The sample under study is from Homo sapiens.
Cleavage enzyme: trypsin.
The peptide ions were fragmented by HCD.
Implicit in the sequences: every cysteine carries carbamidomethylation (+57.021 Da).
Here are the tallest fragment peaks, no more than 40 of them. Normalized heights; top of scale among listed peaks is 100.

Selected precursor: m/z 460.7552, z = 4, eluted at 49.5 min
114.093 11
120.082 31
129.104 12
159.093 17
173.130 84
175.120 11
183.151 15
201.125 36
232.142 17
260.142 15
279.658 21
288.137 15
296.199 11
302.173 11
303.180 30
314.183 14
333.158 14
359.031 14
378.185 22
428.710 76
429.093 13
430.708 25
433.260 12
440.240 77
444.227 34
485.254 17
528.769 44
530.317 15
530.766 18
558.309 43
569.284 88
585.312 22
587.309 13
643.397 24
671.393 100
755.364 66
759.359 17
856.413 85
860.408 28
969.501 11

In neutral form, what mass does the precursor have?
Using (m/z − 1.00728) × 4, the mass is 1838.992 Da.

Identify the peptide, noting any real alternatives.
KGQFPILSITWEHAGR
Chance of being right: 99%

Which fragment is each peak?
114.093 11 ?
120.082 31 imm F
129.104 12 ?
159.093 17 imm W
173.130 84 int(LS-CO)
175.120 11 y1
183.151 15 ?
201.125 36 int(LS)
232.142 17 y2
260.142 15 int(TW-CO)
279.658 21 b5^2+
288.137 15 int(TW)
296.199 11 ?
302.173 11 int(SIT)
303.180 30 y3
314.183 14 b3
333.158 14 int(GQF)
359.031 14 ?
378.185 22 y6^2+
428.710 76 y7^2+
429.093 13 ?
430.708 25 ?
433.260 12 ?
440.240 77 y4
444.227 34 b4-NH3
485.254 17 y8^2+
528.769 44 y9^2+
530.317 15 ?
530.766 18 ?
558.309 43 b5
569.284 88 y5
585.312 22 y10^2+
587.309 13 ?
643.397 24 a6
671.393 100 b6
755.364 66 y6
759.359 17 ?
856.413 85 y7
860.408 28 ?
969.501 11 y8

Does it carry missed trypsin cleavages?
1, located after K1.